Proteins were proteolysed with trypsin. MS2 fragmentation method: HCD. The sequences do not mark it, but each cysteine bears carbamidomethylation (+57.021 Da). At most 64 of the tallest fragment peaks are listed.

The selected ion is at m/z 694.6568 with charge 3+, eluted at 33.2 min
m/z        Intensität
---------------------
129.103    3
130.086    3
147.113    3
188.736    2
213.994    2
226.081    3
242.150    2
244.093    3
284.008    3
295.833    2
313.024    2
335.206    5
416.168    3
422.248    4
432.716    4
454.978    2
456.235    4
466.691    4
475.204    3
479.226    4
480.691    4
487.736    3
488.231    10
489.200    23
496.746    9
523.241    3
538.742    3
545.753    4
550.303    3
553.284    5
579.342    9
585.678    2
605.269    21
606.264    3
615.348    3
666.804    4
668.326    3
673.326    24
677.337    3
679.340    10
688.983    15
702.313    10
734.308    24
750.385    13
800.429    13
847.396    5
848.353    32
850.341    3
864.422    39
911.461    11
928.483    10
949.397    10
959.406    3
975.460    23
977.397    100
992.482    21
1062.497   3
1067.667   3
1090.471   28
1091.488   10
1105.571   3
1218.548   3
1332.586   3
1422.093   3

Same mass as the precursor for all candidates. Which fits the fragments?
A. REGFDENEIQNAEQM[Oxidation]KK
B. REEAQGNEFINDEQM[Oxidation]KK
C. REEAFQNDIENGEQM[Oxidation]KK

A - REGFDENEIQNAEQM[Oxidation]KK. Matched ions (b and y): 22 for A, 5 for B and 5 for C.

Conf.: 0.99
Fragment ions: y1-H2O at 129.103 | y1-NH3 at 130.086 | y1 at 147.113 | internal EN-H2O at 226.081 | internal IQ at 242.150 | internal EN at 244.093 | b7-NH3^2+ at 416.168 | y3 at 422.248 | y7^2+ at 432.716 | b8-NH3^2+ at 480.691 | y8-H2O^2+ at 487.736 | y8-NH3^2+ at 488.231 | b8^2+ at 489.200 | y8^2+ at 496.746 | b9^2+ at 545.753 | y4 at 550.303 | y9^2+ at 553.284 | b5 at 605.269 | y5-CH4SO at 615.348 | b11^2+ at 666.804 | prec-CH4SO^3+ at 673.326 | y5 at 679.340 | prec-NH3^3+ at 688.983 | b12^2+ at 702.313 | b6 at 734.308 | y6 at 750.385 | y7-CH4SO at 800.429 | y7-NH3 at 847.396 | b7 at 848.353 | y7 at 864.422 | y8-CH4SO at 928.483 | a8 at 949.397 | y8-NH3 at 975.460 | b8 at 977.397 | y8 at 992.482 | b9 at 1090.471 | y9 at 1105.571 | b10 at 1218.548 | b11 at 1332.586